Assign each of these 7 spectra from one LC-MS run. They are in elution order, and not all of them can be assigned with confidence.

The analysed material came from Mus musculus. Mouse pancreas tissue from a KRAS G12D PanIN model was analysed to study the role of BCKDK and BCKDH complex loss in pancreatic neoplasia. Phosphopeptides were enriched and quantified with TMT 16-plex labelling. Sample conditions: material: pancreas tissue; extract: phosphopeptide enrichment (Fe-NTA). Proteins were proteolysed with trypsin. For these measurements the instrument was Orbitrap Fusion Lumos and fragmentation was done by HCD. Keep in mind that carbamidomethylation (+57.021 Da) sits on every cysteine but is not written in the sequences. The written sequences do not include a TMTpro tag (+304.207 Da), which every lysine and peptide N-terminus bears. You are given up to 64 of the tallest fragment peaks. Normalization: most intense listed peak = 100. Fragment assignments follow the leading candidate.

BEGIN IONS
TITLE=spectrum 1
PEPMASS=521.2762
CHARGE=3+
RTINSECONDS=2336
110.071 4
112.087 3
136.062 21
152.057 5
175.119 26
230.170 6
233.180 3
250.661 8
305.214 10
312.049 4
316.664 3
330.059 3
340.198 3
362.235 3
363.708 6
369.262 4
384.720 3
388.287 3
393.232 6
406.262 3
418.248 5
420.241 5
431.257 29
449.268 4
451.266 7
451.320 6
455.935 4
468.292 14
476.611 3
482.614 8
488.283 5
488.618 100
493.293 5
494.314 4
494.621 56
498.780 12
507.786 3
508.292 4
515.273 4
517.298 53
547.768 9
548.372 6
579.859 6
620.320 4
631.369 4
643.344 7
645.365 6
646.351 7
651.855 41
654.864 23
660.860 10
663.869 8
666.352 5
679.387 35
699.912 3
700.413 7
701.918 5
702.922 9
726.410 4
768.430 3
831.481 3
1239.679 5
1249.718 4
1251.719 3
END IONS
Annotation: 175.119 y1+, 468.292 y4+, 679.387 y6+, 340.198 y6++, 418.248 y7++, 517.298 y9++, 362.235 b1+, 547.768 b7++, 451.266 y4-NH3+, 508.292 y9-H2O++, 431.257 b2-H3PO4+, 393.232 b5-H3PO4++, 498.780 b7-H3PO4++, 645.365 b10-H3PO4++, 488.618 precursor-H3PO4+++, 515.273 precursor-H2O+++, 112.087 imm. R-NH3, 305.214 cleaved tag
Possible peptides: {"GS[Phospho]PTRPNPPVR": "75%", "GSPT[Phospho]RPNPPVR": "20%"}
The site of the modification is ambiguous.
Observed mass: 1560.807 Da

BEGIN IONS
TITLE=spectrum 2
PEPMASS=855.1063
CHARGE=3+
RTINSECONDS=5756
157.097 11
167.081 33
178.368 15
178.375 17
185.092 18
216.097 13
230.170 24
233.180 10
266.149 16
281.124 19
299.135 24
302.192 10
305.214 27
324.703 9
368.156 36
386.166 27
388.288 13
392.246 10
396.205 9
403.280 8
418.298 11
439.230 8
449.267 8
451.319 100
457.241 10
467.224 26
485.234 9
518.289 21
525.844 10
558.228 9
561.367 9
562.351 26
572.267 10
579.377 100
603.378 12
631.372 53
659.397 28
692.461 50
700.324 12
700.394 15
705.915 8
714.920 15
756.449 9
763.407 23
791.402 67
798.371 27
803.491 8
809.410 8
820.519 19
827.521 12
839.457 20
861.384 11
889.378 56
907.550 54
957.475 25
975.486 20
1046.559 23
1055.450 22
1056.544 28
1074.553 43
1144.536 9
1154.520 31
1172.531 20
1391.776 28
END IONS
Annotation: 451.319 y1+, 579.377 y2+, 692.461 y3+, 820.519 y4+, 907.550 y5+, 1391.776 y10+, 392.246 b1+, 449.267 b2+, 889.378 b5+, 1172.531 b8+, 561.367 y2-H2O+, 562.351 y2-NH3+, 803.491 y4-NH3+, 518.289 b3-H3PO4+, 631.372 b4-H3PO4+, 791.402 b5-H3PO4+, 975.486 b7-H3PO4+, 1055.450 b7-H2O+, 1074.553 b8-H3PO4+, 1154.520 b8-H2O+, 861.384 a5+, 1144.536 a8+, 157.097 int(PS-CO), 167.081 int(PS-H2O), 185.092 int(PS), 216.097 int(SQ), 281.124 int(PSN-H2O), 299.135 int(PSN), 386.166 int(PSNS), 457.241 int(SQLQ), 485.234 int(PSNSV), 572.267 int(PSNSVS), 305.214 cleaved tag
Possible peptides: {"SGS[Phospho]LCPSVPSNSVSQLQK": "99%"}
PTMs: phosphorylation on S3
Error: -1.5 ppm
Observed mass: 2562.297 Da

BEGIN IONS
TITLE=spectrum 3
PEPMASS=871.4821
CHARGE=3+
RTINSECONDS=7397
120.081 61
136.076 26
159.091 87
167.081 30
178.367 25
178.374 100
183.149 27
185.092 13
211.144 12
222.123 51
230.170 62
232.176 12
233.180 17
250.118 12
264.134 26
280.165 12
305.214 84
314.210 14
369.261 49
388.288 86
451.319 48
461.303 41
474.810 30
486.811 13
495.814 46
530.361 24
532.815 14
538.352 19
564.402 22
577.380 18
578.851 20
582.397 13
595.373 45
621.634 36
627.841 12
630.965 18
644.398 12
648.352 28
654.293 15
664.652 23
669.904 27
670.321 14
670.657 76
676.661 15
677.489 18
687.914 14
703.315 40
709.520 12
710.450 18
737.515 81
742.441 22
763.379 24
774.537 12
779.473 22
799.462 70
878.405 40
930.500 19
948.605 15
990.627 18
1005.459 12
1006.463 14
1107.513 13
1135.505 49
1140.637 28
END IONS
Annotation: 451.319 y1+, 538.352 y2+, 595.373 y3+, 742.441 y4+, 799.462 y5+, 930.500 y6+, 1140.637 y8+, 737.515 b1+, 369.261 b1++, 461.303 b3++, 990.627 b4-H3PO4+, 495.814 b4-H3PO4++, 627.841 b6-H2O++, 644.398 b7-H3PO4++, 687.914 b8-H3PO4++, 709.520 a1+, 120.081 imm. F, 305.214 cleaved tag
Possible peptides: {"KPSS[Phospho]PSLSPLMGFGSK": "95%"}
PTMs: phosphorylation on S4
Error: -0.8 ppm
Observed mass: 2611.424 Da

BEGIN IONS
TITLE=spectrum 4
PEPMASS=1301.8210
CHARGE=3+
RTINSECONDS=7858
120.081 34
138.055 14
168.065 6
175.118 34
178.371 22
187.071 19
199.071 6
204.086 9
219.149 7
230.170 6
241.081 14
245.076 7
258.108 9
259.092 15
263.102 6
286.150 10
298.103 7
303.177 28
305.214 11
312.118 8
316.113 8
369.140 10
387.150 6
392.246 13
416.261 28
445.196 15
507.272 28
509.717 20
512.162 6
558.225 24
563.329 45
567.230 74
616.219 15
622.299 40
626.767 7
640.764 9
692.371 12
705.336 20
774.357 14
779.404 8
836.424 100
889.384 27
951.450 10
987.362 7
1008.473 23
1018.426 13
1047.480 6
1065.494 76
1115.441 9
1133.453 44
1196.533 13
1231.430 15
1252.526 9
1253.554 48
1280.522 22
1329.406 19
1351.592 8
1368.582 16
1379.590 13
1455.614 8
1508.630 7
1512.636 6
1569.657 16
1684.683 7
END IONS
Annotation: 175.118 y1+, 303.177 y2+, 416.261 y3+, 563.329 y4+, 692.371 y5+, 779.404 y6+, 836.424 y7+, 951.450 y8+, 1008.473 y9+, 1065.494 y10+, 1196.533 y11+, 1253.554 y12+, 1368.582 y13+, 1455.614 y14+, 1512.636 y15+, 1569.657 y16+, 1684.683 y17+, 392.246 b1+, 507.272 b2+, 622.299 b3+, 1329.406 b8+, 286.150 y2-NH3+, 1047.480 y10-H2O+, 705.336 b4-H3PO4+, 987.362 b6-H3PO4+, 1231.430 b8-H3PO4+, 187.071 int(GE), 241.081 int(EE-H2O), 245.076 int(DE), 258.108 int(EAG), 259.092 int(EE), 263.102 int(DF), 298.103 int(GEE-H2O), 316.113 int(GEE), 387.150 int(EEAG), 120.081 imm. F, 305.214 cleaved tag
Possible peptides: {"SDDT[Phospho]S[Phospho]DEDFVEEAGEEDGGSDGMGGDGSEFLQR": "99%"}
PTMs: phosphorylation on T4 and phosphorylation on S5
Error: -1.5 ppm
Observed mass: 3902.441 Da

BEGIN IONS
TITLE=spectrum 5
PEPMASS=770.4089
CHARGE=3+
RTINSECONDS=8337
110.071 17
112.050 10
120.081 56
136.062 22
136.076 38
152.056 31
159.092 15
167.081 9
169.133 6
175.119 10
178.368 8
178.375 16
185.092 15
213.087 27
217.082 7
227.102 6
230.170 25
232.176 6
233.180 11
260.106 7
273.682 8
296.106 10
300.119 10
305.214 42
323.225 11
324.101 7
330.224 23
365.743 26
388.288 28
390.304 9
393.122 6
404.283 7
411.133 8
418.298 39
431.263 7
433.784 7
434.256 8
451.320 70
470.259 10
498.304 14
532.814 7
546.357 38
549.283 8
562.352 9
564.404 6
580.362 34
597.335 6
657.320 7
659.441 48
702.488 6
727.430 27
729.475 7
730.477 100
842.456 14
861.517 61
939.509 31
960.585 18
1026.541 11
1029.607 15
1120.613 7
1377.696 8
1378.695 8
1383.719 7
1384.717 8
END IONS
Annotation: 451.320 y1+, 580.362 y2+, 727.430 y3+, 842.456 y4+, 939.509 y5+, 470.259 y5++, 1026.541 y6+, 418.298 b1+, 546.357 b2+, 659.441 b3+, 730.477 b4+, 861.517 b5+, 960.585 b6+, 1120.613 b7+, 562.352 y2-H2O+, 390.304 a1+, 167.081 int(SP-H2O), 185.092 int(SP), 213.087 int(PD), 260.106 int(VC), 296.106 int(CY-CO), 300.119 int(SPD), 324.101 int(CY), 393.122 int(CYS-H2O), 411.133 int(CYS), 120.081 imm. F, 136.076 imm. Y, 305.214 cleaved tag
Possible peptides: {"IQLAMVCYSPDFEK": "99%"}
PTMs: only the fixed ones
Error: -1.9 ppm
Observed mass: 2308.205 Da

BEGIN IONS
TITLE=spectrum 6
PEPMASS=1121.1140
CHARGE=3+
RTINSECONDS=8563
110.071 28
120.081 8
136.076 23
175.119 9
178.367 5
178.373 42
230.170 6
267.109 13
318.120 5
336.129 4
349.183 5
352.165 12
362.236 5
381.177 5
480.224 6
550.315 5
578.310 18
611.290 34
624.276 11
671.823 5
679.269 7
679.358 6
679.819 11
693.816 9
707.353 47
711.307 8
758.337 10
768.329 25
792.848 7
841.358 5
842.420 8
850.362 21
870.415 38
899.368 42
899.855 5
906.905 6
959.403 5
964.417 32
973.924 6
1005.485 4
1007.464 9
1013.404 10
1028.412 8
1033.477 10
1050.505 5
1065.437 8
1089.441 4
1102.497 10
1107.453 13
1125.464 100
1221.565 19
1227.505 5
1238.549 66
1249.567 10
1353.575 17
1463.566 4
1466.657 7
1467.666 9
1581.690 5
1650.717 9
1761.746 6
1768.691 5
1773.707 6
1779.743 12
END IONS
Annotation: 175.119 y1+, 349.183 y3+, 480.224 y4+, 624.276 y6+, 711.307 y7+, 768.329 y8+, 899.368 y9+, 1028.412 y10+, 1125.464 y11+, 1238.549 y12+, 1353.575 y13+, 1466.657 y14+, 1581.690 y15+, 362.236 b1+, 578.310 b3+, 707.353 b4+, 870.415 b5+, 1033.477 b6+, 1107.453 y11-H2O+, 1650.717 y16-H3PO4+, 1779.743 y17-H3PO4+, 1102.497 b7-H3PO4+, 1249.567 b8-H3PO4+, 693.816 b9-H3PO4++, 758.337 b10-H3PO4++, 1013.404 b14-H3PO4++, 550.315 a3+, 679.358 a4+, 842.420 a5+, 1005.485 a6+, 267.109 int(HE), 110.071 imm. H, 120.081 imm. F, 136.076 imm. Y, 1467.666 y14+ iso1
Possible peptides: {"GSEEYYS[Phospho]FHES[Phospho]DLDLPEMGSGSMSSR": "99%"}
PTMs: phosphorylation on S7 and phosphorylation on S11
Error: -0.0 ppm
Observed mass: 3360.320 Da

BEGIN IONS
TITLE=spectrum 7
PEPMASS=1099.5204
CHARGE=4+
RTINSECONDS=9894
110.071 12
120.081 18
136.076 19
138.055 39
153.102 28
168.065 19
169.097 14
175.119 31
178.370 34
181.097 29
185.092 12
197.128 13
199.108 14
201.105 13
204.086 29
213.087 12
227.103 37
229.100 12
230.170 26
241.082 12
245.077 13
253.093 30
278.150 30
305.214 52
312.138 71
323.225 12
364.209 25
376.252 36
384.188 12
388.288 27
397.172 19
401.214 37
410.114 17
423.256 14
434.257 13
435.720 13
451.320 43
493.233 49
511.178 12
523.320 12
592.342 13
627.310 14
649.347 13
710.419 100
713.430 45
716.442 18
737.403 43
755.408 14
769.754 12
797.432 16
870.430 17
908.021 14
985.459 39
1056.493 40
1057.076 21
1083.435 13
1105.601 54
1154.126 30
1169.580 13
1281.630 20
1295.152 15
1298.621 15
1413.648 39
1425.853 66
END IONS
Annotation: 175.119 y1+, 401.214 y3+, 710.419 y6+, 1425.853 y9+, 713.430 y9++, 1057.076 y16++, 1105.601 y17++, 737.403 y17+++, 1154.126 y18++, 769.754 y18+++, 376.252 b1+, 523.320 b2+, 1083.435 b6+, 384.188 y3-NH3+, 592.342 b3-H3PO4+, 755.408 b4-H3PO4+, 870.430 b5-H3PO4+, 985.459 b6-H3PO4+, 1056.493 b7-H3PO4+, 1169.580 b8-H3PO4+, 1298.621 b9-H3PO4+, 1413.648 b10-H3PO4+, 169.097 int(PA), 185.092 int(PS), 197.128 int(PV), 199.108 int(PE-CO), 201.105 int(PM-CO), 213.087 int(DP), 227.103 int(PE), 229.100 int(PM), 245.077 int(ED), 397.172 int(PPSD), 410.114 int(PMT[Phospho]), 716.442 int(PWK), 120.081 imm. F, 136.076 imm. Y, 305.214 cleaved tag
Possible peptides: {"AFS[Phospho]YDDALEDPAPMT[Phospho]PPPSDMGSIPWKPVIPER": "99%"}
PTMs: phosphorylation on S3 and phosphorylation on T15
Error: -1.2 ppm
Observed mass: 4394.052 Da